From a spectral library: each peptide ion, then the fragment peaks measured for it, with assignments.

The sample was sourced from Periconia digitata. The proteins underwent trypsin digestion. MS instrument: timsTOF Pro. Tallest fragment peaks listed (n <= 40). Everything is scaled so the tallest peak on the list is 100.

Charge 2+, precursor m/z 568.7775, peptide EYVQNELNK
261.150 [4] [y2] 265.115 [5] [a2] 293.108 [4] [b2] 339.153 [2]
353.216 [2] 357.176 [4] [internal-NEL] 371.227 [4] 372.144 [3]
374.163 [5] [b3-H2O] 374.232 [7] [y3] 392.189 [5] [b3] 448.199 [3]
485.239 [2] 503.276 [7] [y4] 538.276 [2] 551.278 [2]
565.251 [2] 584.301 [3] 588.271 [2] 600.304 [8] [y5-NH3]
616.267 [2] [b5-H2O] 617.318 [45] [y5] 622.312 [2] 682.296 [2]
710.340 [10] 711.324 [4] 727.371 [9] [y6-H2O] 728.351 [36] [y6-NH3]
745.377 [100] [y6] 756.341 [6] 763.327 [2] [b6] 768.413 [20]
810.401 [3] 827.407 [3] [y7-NH3] 844.446 [82] [y7] 881.505 [6]
990.452 [2] [b8] 1007.515 [8] [y8] 1118.522 [3] 1120.636 [3]
Est. probability: 99%

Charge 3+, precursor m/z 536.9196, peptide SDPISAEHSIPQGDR
413.198 [1] [b4] 418.224 [2] 425.174 [2] [internal-SAEH] 498.255 [3] [internal-PISAE]
507.915 [1] [y14³⁺] 516.769 [1] 534.256 [1] 541.272 [1]
572.274 [25] [y5] 607.290 [1] 617.295 [1] 635.315 [2] [internal-PISAEH]
695.339 [3] [y13-NH3²⁺] 720.366 [1] 722.338 [11] 760.355 [1]
772.392 [8] [y7] 835.429 [3] 909.456 [8] [y8] 1109.525 [4] [y10]
1178.540 [4] [y11-H2O] 1196.559 [27] [y11] 1309.628 [10] [y12] 1388.694 [6] [y13-H2O]
1390.710 [1] 1406.694 [100] [y13]
Est. probability: 99%

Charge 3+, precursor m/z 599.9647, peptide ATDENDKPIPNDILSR
359.112 [5] 375.230 [5] [y3] 408.224 [8] 488.317 [10] [y4]
527.266 [4] 536.606 [4] 560.261 [4] 565.289 [6]
568.259 [4] 601.948 [4] 626.269 [4] 634.349 [3] [y11²⁺]
655.793 [3] [b12²⁺] 663.232 [5] 717.383 [18] [y6] 747.393 [5]
767.807 [4] 774.326 [8] [b7] 799.326 [4] 812.374 [8]
813.405 [100] [y14²⁺] 814.432 [28] [y7] 816.454 [8] 816.892 [4]
863.943 [7] 933.302 [7] 956.450 [8] 984.453 [29] [b9]
1024.555 [17] 1364.693 [5] [y12-NH3] 1381.744 [33] [y12] 1397.551 [5]
1510.776 [74] [y13] 1519.632 [9] 1626.808 [68] 1627.436 [5]
1726.845 [28] [y15] 1779.841 [51] 1797.871 [81] 2432.180 [4]
Est. probability: 99%